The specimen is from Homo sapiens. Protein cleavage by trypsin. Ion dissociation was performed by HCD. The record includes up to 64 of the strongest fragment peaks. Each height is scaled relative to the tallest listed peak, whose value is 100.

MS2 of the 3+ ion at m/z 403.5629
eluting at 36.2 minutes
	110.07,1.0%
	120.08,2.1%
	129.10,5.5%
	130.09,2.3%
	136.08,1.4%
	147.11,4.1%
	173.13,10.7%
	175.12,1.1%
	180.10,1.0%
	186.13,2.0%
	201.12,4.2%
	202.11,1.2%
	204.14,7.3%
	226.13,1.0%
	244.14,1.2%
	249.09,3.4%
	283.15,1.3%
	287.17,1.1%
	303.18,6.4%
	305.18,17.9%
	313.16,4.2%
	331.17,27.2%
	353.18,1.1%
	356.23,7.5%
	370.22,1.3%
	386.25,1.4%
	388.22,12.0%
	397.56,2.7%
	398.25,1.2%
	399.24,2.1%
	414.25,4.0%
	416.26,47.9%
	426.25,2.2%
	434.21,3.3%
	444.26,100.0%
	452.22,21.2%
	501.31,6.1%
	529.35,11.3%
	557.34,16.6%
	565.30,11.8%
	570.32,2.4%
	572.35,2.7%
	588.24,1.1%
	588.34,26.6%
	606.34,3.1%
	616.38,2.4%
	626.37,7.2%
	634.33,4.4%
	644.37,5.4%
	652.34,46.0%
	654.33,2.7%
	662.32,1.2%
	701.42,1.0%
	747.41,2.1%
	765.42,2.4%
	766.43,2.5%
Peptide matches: {"RSSLLSLM[Oxidation]TGK": "very strong, 99%"}
Modified residues: oxidation on M8
Molecular formula: C50H93N15O17S
Taxon: Homo sapiens
Neutral mass: 1207.667 Da
Residues whose order the peaks leave open: R1-S2
Assigned peaks: 147.11 -> y1 +K, 204.14 -> y2 +G, 305.18 -> y3 +T, 452.22 -> y4 +M[Oxidation], 565.30 -> y5 +L, 283.15 -> y5++, 652.34 -> y6 +S, 765.42 -> y7 +L, 244.14 -> b2 +RS, 331.17 -> b3 +S, 444.26 -> b4 +L, 557.34 -> b5 +L, 644.37 -> b6 +S, 129.10 -> y1-H2O, 130.09 -> y1-NH3, 186.13 -> y2-H2O, 287.17 -> y3-H2O, 388.22 -> y4-CH4SO, 434.21 -> y4-H2O, 501.31 -> y5-CH4SO, 588.34 -> y6-CH4SO, 634.33 -> y6-H2O, 701.42 -> y7-CH4SO, 747.41 -> y7-H2O, 226.13 -> b2-H2O, 313.16 -> b3-H2O, 426.25 -> b4-H2O, 626.37 -> b6-H2O, 303.18 -> a3, 416.26 -> a4, 529.35 -> a5, 616.38 -> a6, 397.56 -> prec-H2O+++, 173.13 -> internal SL-CO, 201.12 -> internal SL, 249.09 -> internal M[Oxidation]T